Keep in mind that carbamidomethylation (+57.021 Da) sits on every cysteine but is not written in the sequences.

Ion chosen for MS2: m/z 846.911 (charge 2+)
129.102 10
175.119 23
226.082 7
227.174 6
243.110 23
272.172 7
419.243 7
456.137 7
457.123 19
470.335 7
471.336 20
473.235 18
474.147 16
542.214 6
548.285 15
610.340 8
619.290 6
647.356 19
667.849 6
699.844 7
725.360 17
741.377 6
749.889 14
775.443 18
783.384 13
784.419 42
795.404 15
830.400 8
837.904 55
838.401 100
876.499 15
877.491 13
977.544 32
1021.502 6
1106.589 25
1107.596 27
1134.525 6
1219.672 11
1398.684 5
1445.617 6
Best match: QDDDIETTKVEMLR, confident
Modifications: none | Formula: C69H117N19O28S | Bond coverage: 11 of 13 | Species: Homo sapiens | Precursor neutral mass: 1691.807 Da
Fragment ions:
- 838.401: precursor-NH3++
- 837.904: precursor-H2O++
- 977.544: y8
- 1107.596: y9 iso1
- 1106.589: y9
- 175.119: y1
- 647.356: y5
- 457.123: b4-NH3
- 775.443: y6
- 725.360: y12++
- 474.147: b4
- 876.499: y7
- 548.285: y4
- 1219.672: y10
- 610.340: y10++
- 226.082: b2-H2O
- 456.137: b4-H2O
- 419.243: y3
- 667.849: y11++

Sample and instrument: Sample organism: Homo sapiens. Tandem mass spectra were obtained by HCD.